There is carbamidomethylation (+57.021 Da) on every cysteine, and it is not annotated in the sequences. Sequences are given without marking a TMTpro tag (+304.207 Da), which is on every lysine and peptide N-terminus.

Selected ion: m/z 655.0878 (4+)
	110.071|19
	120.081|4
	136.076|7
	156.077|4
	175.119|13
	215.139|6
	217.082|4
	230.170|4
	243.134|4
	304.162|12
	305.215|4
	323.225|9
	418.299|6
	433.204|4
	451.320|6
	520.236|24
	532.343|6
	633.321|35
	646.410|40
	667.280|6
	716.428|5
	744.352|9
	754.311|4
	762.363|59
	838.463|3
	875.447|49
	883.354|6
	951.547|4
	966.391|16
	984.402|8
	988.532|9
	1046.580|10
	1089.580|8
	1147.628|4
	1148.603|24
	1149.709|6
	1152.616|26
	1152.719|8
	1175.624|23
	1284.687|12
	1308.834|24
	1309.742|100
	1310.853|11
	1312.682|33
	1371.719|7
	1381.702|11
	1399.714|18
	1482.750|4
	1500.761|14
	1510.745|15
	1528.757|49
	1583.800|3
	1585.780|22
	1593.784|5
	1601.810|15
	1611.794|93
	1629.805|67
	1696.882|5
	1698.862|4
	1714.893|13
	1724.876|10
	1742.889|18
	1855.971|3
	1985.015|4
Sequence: LIDERDEHSETIIELSEER (almost certain, 99%)
Modifications: only the fixed ones
Explained intensity: 68%
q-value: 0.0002
Protein's organism: Rattus norvegicus
Stretches of unproven order: I2-D3, E4-D6
Peak annotations: immonium H = 110.07, y1+ = 175.12, int(TI) = 215.14, int(SE) = 217.08, int(IE) = 243.13, y2+ = 304.16, whole tag = 305.22, b1+ = 418.30, y3+ = 433.20, y4+ = 520.24, y5+ = 633.32, b3+ = 646.41, y6-H2O+ = 744.35, y6+ = 762.36, y7+ = 875.45, y8+ = 988.53, b6+ = 1046.58, y9+ = 1089.58, a7+ = 1147.63, b7+ = 1175.62, a8+ = 1284.69, b8+ = 1312.68, a9+ = 1371.72, b9-H2O+ = 1381.70, b9+ = 1399.71, a10+ = 1500.76, b10-H2O+ = 1510.75, b10+ = 1528.76, a11+ = 1601.81, b11-H2O+ = 1611.79, b11+ = 1629.81, a12+ = 1714.89, b12-H2O+ = 1724.88, b12+ = 1742.89, b13+ = 1855.97, b14+ = 1985.02

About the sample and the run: The biological material was derived from Rattus norvegicus. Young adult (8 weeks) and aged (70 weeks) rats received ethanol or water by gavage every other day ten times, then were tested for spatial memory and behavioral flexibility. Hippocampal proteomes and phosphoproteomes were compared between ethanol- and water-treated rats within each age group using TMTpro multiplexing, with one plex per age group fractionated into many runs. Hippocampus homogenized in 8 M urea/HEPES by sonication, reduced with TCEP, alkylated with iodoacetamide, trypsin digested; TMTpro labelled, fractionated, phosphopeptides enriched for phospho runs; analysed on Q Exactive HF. Experimental condition: material: hippocampus; time: aged (70 weeks old at start); tmt mix: ethanol gavage and water gavage rats; fraction: 7. The protein sample was treated with trypsin for digestion. Instrument used: Q Exactive HF.